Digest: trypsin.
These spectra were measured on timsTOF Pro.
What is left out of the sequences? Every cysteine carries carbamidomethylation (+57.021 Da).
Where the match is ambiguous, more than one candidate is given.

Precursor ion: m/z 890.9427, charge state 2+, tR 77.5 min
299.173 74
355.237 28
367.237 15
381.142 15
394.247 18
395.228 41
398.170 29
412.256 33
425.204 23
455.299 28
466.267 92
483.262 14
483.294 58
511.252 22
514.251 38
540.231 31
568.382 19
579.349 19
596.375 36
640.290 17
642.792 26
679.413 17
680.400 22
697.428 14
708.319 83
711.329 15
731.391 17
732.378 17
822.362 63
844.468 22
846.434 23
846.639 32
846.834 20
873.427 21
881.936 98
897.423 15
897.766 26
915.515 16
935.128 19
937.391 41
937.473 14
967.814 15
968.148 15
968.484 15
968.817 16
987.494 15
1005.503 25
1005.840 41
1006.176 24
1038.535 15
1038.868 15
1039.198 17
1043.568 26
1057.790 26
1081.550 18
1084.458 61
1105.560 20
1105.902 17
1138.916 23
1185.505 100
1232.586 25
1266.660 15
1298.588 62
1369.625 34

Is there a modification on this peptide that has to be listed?
No, none to report.

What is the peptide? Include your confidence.
QGLLALTFDNPADYDK (prob. 99%)

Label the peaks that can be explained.
299.173 -> b3 | 355.237 -> internal-GLLA | 394.247 -> b4-H2O | 395.228 -> b4-NH3 | 398.170 -> internal-DNPA | 412.256 -> b4 | 425.204 -> y3 | 455.299 -> a5 | 466.267 -> b5-NH3 | 483.294 -> b5 | 540.231 -> y4 | 568.382 -> a6 | 579.349 -> b6-NH3 | 596.375 -> b6 | 679.413 -> b7-H2O | 680.400 -> b7-NH3 | 697.428 -> b7 | 708.319 -> y6 | 822.362 -> y7 | 881.936 -> p-H2O 2+ | 937.391 -> y8 | 1084.458 -> y9 | 1185.505 -> y10 | 1298.588 -> y11 | 1369.625 -> y12

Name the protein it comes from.
Aconitate hydratase, mitochondrial (EDS130_LOCUS7616, A0A815U1Z0, Adineta ricciae), residues 718 to 733; number of other genes with the same peptide: 7.